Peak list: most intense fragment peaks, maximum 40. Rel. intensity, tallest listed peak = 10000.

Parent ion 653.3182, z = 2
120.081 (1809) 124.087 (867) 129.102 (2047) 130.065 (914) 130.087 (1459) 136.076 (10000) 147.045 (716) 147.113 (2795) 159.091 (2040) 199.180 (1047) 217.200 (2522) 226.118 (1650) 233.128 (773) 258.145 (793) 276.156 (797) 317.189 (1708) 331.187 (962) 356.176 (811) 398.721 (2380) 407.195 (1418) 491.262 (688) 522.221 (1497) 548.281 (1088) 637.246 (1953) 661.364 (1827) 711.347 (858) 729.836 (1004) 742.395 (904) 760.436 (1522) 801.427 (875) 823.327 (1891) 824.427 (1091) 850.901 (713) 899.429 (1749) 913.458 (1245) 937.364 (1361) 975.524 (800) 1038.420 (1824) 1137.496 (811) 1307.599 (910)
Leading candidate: FAFRIYDMDK 60%; another sequence or form 40%
Annotation:
147.113: y1
913.458: b7
129.102: y1-H2O
130.087: y1-NH3
548.281: internal-RIYD
120.081: imm. F
136.076: imm. Y
Further peaks fit a co-eluting peptide: YPIEHGIITNWDDMEK/3 at m/z 654.31, with y2 276.156, y3 407.195, y4 522.221, y5 637.246, y6 823.327, y8 1038.420

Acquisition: Taxonomy: Mus musculus. Sample conditions: strain: C57BL/10J; extract: SDS lysate, MED FASP LysC and trypsin digest. Enzyme: trypsin. How were the spectra acquired? On Q Exactive HF, using HCD.